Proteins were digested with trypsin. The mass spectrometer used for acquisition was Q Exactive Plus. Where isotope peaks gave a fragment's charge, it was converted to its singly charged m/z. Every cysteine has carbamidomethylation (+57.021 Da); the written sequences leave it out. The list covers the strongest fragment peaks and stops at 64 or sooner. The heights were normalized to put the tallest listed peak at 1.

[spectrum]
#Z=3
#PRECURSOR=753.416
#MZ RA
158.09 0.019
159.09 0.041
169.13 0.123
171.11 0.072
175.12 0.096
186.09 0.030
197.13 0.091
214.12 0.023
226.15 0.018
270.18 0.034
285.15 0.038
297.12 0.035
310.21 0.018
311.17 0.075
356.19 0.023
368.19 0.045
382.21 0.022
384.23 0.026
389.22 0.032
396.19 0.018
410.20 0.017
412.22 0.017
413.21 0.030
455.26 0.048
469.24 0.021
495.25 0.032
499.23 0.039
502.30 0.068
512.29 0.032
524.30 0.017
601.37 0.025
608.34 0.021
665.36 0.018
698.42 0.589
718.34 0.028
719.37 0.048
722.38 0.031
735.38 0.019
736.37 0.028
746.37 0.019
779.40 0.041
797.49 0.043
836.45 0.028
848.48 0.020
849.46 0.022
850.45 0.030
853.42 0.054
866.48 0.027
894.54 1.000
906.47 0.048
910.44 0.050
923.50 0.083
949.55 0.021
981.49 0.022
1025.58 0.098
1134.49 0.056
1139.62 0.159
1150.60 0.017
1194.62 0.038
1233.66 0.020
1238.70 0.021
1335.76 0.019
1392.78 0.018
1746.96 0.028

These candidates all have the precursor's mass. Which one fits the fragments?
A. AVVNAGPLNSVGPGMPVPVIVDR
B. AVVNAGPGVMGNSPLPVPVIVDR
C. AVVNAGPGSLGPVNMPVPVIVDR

C

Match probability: 95%
Identified fragments: y1-NH3 at 158.09; internal PV-CO at 169.13; b2 at 171.11; y1 at 175.12; internal NA at 186.09; internal PV at 197.13; internal VN at 214.12; b3 at 270.18; internal VNA at 285.15; internal PVI at 310.21; internal PVN at 311.17; internal GPVN at 368.19; b4 at 384.23; y3 at 389.22; internal PGSLG at 412.22; b5 at 455.26; b6-NH3 at 495.25; y4 at 502.30; b6 at 512.29; y5 at 601.37; y6 at 698.42; b9-H2O at 735.38; b9-NH3 at 736.37; y7 at 797.49; b10-NH3 at 849.46; b10 at 866.48; y8 at 894.54; b11-NH3 at 906.47; b11 at 923.50; y9 at 1025.58; y10 at 1139.62; b14 at 1233.66; y11 at 1238.70; y12 at 1335.76; y13 at 1392.78; y17 at 1746.96